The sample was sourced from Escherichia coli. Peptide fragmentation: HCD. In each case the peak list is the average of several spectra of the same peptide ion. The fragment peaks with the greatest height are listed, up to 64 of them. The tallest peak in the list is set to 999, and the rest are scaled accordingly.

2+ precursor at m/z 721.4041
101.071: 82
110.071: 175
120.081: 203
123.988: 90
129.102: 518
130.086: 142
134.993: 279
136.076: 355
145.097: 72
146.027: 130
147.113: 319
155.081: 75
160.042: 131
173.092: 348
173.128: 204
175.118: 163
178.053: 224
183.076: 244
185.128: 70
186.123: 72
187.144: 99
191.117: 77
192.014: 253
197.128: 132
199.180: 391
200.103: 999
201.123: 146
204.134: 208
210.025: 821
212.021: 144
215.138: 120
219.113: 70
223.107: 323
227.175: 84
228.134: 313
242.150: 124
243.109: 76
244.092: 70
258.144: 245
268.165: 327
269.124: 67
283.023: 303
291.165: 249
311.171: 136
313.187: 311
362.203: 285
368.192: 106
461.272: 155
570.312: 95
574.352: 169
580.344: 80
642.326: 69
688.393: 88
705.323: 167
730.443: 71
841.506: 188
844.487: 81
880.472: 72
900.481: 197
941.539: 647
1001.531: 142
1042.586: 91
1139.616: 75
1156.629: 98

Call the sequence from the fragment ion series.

The precursor at m/z 721.4041 with charge 2+ has a neutral mass of 1440.794 Da.

y-ion series, C-terminus onward, starting at 19.018 (water plus a proton):
y1 147.113: +128.095 = K
y2 204.134: +57.021 = G
y3 291.165: +87.031 = S
y4 362.203: +71.038 = A
y5 461.272: +99.069 = V
y6 574.352: +113.080 = L/I
y 730.443: +156.091 = a gap that may be R, or G + V (this step gives no order)
y 844.487: +114.044 = N
y 941.539: +97.052 = P
y 1042.586: +101.047 = T
y 1156.629: +114.043 = N
Last y ion to whole peptide (MH+): 285.17 = a gap, left open

Partial sequence: <gap 285.17>NTPN<gap 156.091>LVASGK. Read L as L or I.

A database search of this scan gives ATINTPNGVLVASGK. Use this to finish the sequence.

- ATI: calculated 285.169, observed 285.17
- GV: calculated 156.090, observed 156.091
Whole peptide: calculated 1440.794 Da, measured 1440.794.

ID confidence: near certain
Annotation: [(147.113, "y_1"), (204.134, "y_2"), (291.165, "y_3"), (362.203, "y_4"), (461.272, "y_5"), (574.352, "y_6"), (730.443, "y_8"), (844.487, "y_9"), (941.539, "y_10"), (1042.586, "y_11"), (1156.629, "y_12"), (173.092, "b_2"), (129.102, "y_1-H2O"), (130.086, "y_1-NH3"), (186.123, "y_2-H2O"), (155.081, "b_2-H2O"), (268.165, "b_3-H2O"), (145.097, "a_2"), (258.144, "internal-VAS"), (269.124, "internal-PNG"), (368.192, "internal-PNGV"), (580.344, "internal-PNGVLV")]